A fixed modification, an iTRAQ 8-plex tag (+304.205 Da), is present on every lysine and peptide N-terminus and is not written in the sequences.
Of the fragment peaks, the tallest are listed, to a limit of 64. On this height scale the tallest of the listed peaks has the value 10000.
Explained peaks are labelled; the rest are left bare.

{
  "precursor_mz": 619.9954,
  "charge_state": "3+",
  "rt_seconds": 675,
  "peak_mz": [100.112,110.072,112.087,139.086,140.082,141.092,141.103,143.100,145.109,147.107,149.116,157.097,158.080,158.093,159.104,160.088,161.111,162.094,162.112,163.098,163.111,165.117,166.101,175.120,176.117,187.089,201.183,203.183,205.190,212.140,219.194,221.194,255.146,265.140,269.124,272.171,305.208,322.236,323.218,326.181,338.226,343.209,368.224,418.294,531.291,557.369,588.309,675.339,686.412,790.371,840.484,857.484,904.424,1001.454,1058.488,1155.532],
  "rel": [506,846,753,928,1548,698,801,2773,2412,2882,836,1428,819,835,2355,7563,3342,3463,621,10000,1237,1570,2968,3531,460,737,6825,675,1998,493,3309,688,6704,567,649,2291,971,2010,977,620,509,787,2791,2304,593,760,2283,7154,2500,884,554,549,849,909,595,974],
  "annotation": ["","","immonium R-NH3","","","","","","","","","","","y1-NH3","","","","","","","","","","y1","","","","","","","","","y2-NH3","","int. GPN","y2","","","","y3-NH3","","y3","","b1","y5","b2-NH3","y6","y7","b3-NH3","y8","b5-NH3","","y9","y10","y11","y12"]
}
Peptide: LREPGPNDSGSTAPR
Match probability: 99%
Mods: only the fixed ones
Molecular formula: C70[13C]7H128N25[15N]O27
Monoisotopic mass: 1856.9647 Da
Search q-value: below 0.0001
Order not shown by the fragments: R2-E3, S11-T12

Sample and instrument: The sample was prepared from Acanthochromis polyacanthus. Recorded for this sample: material: whole brain; time: juvenile, 5 weeks old; extract: protein, tryptic peptides, SCX fractionated; mixed channels: control and elevated CO2 (short-term, long-term, inter-generational) for sensitive and tolerant parental phenotypes. Cleavage enzyme: trypsin. Instrument for these spectra: Q Exactive HF.